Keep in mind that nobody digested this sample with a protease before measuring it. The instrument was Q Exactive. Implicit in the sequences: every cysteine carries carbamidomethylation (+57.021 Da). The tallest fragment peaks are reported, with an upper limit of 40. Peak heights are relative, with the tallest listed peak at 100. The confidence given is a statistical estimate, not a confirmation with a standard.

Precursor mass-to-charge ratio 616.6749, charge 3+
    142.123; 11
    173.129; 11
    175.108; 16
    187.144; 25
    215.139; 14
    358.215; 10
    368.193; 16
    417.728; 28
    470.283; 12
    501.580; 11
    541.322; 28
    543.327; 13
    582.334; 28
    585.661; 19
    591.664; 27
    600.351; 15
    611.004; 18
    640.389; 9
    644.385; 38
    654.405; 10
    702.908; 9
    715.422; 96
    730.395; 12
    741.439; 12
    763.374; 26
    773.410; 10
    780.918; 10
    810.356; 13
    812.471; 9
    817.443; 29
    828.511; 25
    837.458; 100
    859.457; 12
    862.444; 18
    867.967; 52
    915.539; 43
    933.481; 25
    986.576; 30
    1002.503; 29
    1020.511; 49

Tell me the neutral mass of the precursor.
1847.003 Da; that is (m/z − 1.00728) times 3.

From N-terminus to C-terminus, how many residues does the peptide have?
A total of 17 residues.

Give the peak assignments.
175.11  y2
187.14  a2
215.14  b2
358.22  y7 2+
470.28  int. ARNK
543.33  y11 2+
611.00  precursor-NH3 3+
644.39  y6
702.91  y13 2+
715.42  y7
763.37  b6
773.41  b14 2+
817.44  y15 2+
828.51  y8
837.46  b15 2+
859.46  y16-NH3 2+
862.44  b7
867.97  y16 2+
915.54  y9
933.48  b8
986.58  y10
1002.50  b9-H2O
1020.51  b9

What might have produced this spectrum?
LTNDRYVASLAARNKVG
Certainty: high

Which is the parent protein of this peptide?
Interleukin-6 receptor subunit beta (Il6st, Q00560, Mus musculus), residues 389 to 405.

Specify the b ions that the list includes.
b2, b6, b7, b8, b9, b14 and b15.

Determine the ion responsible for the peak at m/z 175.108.
m/z 175.108, ion y2, the last 2 residues (VG), charge 1+.